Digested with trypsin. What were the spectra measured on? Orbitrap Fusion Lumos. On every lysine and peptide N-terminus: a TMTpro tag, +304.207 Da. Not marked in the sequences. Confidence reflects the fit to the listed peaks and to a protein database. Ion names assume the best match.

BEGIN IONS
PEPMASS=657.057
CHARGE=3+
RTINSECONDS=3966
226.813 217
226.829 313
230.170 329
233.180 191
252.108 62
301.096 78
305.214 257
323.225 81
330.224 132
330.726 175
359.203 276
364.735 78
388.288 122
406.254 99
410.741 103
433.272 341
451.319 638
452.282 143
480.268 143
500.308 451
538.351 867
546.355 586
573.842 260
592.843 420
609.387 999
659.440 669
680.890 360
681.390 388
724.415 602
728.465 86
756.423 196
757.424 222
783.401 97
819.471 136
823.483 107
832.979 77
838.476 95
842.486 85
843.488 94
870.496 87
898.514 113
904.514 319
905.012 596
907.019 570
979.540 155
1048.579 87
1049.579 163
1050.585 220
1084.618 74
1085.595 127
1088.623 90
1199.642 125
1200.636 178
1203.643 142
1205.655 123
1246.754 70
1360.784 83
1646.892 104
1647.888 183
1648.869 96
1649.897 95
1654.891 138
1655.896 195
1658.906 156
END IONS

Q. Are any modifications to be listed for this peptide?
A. Yes. Modification entry: deamidation on N6.

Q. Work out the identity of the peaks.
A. 451.319 -> y1, 609.387 -> y3, 724.415 -> y4, 823.483 -> y5, 452.282 -> b1, 500.308 -> b3 2+, 573.842 -> b4 2+, 1360.784 -> b6, 680.890 -> b6 2+, 305.214 -> cleaved tag, 681.390 -> b6 2+ iso1

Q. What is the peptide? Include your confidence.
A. FKDFVN[Deamidated]GTK (0.99)